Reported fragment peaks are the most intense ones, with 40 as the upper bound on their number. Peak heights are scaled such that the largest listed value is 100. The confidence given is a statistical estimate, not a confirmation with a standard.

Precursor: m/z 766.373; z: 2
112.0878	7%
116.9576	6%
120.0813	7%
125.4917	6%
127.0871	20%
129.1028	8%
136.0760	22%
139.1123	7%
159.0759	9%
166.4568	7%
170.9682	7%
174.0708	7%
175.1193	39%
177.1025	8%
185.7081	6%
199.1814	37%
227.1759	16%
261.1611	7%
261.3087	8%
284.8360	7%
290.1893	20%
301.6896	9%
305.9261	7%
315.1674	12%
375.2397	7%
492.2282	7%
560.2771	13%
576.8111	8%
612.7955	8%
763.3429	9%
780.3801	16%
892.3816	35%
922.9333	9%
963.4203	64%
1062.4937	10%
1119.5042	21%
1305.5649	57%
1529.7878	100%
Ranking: {"ILGEGVAEC[+57.0215]AEIDR": "99%"}
Modifications: carbamidomethylation on C9 | Molecular formula: C63H106N18O24S | Theoretical neutral mass: 1530.7348 Da | Cleavages seen: 7 of 13 | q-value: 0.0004 | Precursor neutral mass: 1530.731 Da
Matched peaks: {"175.12": "y1", "763.34": "y6", "892.38": "y7", "963.42": "y8", "1062.49": "y9", "1119.50": "y10", "1305.56": "y12", "227.18": "b2", "199.18": "a2", "112.09": "imm R-NH3"}

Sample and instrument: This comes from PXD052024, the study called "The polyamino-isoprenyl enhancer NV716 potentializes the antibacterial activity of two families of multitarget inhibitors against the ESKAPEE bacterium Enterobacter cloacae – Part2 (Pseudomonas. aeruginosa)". The sample under study is from Pseudomonas aeruginosa BWHPSA046. Protease used: trypsin. The experiment used Q Exactive Plus as its mass spectrometer. The software merged each recognised isotope cluster into one peak at charge 1.